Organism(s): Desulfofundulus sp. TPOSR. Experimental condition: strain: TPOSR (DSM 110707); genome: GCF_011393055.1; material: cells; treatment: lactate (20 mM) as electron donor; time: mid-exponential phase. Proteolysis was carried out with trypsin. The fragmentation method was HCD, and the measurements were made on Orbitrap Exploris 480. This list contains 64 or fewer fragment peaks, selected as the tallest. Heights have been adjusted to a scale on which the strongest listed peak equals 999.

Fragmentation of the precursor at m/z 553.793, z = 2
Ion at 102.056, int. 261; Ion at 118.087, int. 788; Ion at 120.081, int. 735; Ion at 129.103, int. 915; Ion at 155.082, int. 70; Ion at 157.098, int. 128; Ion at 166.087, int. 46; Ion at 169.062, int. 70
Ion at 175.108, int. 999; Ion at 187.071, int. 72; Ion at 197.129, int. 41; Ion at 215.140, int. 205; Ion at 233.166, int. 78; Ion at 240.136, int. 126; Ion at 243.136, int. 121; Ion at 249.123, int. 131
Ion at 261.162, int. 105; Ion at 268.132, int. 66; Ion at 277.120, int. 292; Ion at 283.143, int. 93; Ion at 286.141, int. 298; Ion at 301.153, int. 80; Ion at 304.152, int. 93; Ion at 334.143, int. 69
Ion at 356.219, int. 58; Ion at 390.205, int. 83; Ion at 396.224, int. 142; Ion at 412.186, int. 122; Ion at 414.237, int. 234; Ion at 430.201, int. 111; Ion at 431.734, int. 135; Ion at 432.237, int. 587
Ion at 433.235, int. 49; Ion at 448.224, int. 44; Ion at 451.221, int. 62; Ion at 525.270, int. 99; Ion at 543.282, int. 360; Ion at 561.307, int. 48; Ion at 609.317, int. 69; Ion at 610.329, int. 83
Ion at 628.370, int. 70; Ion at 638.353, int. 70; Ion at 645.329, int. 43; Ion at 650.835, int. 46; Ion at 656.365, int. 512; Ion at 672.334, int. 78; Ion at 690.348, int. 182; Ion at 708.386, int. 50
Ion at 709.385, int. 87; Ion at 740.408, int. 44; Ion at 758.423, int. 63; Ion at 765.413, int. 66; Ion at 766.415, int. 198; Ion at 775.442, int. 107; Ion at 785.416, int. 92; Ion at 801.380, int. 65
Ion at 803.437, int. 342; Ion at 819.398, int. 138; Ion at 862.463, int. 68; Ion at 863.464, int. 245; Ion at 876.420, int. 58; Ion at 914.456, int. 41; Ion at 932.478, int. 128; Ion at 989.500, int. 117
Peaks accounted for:
118.087  y(1) +V
175.108  y(2) +G
304.152  y(3) +E
451.221  y(4) +F
301.153  b(3) +GDK
414.237  b(4) +I
543.282  b(5) +E
656.365  b(6) +L
803.437  b(7) +F
932.478  b(8) +E
989.500  b(9) +G
157.098  y(2)-18
286.141  y(3)-18
283.143  b(3)-18
396.224  b(4)-18
525.270  b(5)-18
638.353  b(6)-18
628.370  a(6)
775.442  a(7)
169.062  int. EG-18
187.071  int. EG
215.140  int. IE-28
233.166  int. LF-28
243.136  int. IE
249.123  int. FE-28
261.162  int. LF
277.120  int. FE
334.143  int. FEG
356.219  int. IEL
390.205  int. ELF
102.056  immonium E
120.081  immonium F
Hits:
#1 GDKIELFEGV, high, 99%
Molecular formula: C50H79N11O17
Theoretical neutral mass: 1105.5655 Da
Intensity explained: 63%
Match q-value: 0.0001
Source protein: Large ribosomal subunit protein uL23 (rplW, A0A1M6G810)
Neutral mass: 1105.571 Da
Order not fixed by the main ion series: G1-K3